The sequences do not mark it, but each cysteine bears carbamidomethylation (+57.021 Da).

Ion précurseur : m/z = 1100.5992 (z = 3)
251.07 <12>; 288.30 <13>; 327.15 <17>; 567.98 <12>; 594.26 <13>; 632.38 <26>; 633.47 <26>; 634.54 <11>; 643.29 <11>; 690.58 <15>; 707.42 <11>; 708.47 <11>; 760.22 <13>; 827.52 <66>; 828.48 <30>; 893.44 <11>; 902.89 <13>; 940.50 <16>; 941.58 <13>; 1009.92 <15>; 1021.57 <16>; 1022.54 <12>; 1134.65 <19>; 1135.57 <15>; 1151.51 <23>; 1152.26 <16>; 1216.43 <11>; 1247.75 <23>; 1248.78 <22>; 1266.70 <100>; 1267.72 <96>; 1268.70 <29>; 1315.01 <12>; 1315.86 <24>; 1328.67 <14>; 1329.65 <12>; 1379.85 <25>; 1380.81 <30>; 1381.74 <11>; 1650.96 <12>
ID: HLTEILGEQLLSTTLDGVLPTQLPSPEELR
Confidence: 99%
PTMs: none
Molecular formula: C146H243N37O49
Calculated mass: 3298.7660 Da
Error: +2.9 ppm
Matched intensity: 63%
Precursor neutral mass: 3298.776 Da
Identified fragments:
b2 251.07
y2 288.30
b10 2+ 567.98
b5 594.26
y5 643.29
y12 2+ 690.58
b6 707.42
y7 827.52
y7 13C 828.48
b8 893.44
y8 940.50
b9 1021.57
b9 13C 1022.54
b10 1134.65
b10 13C 1135.57
b11 1247.75
b11 13C 1248.78
y11 1266.70
y11 13C 1267.72
y12 1379.85
y15 1650.96

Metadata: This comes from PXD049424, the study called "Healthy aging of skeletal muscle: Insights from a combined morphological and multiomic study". Sample source (organism): Homo sapiens. Digestion enzyme: trypsin. Mass spectrometer: Orbitrap Fusion Lumos. Fragmentation method: HCD. The fragment scans are low resolution (about ±0.5 m/z).